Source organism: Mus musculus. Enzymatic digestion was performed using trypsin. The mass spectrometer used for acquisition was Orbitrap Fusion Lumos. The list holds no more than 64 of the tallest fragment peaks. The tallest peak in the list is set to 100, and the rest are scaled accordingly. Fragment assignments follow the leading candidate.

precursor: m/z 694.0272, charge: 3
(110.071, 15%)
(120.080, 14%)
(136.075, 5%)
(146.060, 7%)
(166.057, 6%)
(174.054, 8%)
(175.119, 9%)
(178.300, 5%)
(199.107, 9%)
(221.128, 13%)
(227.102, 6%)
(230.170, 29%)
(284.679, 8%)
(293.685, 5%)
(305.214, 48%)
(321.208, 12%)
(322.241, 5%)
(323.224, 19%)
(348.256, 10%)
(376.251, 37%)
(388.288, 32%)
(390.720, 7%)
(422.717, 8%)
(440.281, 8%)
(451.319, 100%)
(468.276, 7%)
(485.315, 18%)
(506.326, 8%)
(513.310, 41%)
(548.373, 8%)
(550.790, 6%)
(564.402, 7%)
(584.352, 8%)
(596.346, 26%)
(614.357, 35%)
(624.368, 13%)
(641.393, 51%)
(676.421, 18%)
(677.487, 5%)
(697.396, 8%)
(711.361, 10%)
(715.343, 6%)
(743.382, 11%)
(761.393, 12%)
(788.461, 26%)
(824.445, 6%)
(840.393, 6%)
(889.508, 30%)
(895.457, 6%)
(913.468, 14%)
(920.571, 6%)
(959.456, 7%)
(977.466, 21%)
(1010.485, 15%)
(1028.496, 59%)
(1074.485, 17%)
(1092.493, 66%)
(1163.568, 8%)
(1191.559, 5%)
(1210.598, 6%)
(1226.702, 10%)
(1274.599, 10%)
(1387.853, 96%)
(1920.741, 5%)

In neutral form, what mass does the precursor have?
It comes to 2079.060 Da, via (m/z − 1.00728) × 3.

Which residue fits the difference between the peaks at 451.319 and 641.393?
A residue mass of 190.074, that of tryptophan (W) with oxidation to kynurenine, matches the observed gap of 190.074.

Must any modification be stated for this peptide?
Yes. To report: a TMTpro tag on the N-terminus, oxidation on M4, oxidation to kynurenine on W11 and a TMTpro tag on K12.

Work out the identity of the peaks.
  451.319 y1
  641.393 y2
  788.461 y3
  889.508 y4
  376.251 b1
  513.310 b2
  614.357 b3
  761.393 b4
  977.466 b6
  1092.493 b7
  1191.559 b8
  624.368 y2-NH3
  596.346 b3-H2O
  697.396 b4-CH4SO
  743.382 b4-H2O
  422.717 b5-H2O++
  913.468 b6-CH4SO
  959.456 b6-H2O
  1028.496 b7-CH4SO
  1074.485 b7-H2O
  1274.599 b9-H2O
  348.256 a1
  485.315 a2
  1163.568 a8
  110.071 imm H
  120.080 imm F
  305.214 tag ion

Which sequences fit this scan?
[+304.2071]-AHTM[+15.9949]TDDVTFW[+3.9949]K[+304.2071] (90%)

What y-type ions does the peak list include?
y1, y2, y3 and y4.

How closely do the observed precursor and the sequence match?
theoretical_mz=694.0270; error=+0.3 ppm.

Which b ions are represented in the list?
b1, b2, b3, b4, b6, b7 and b8.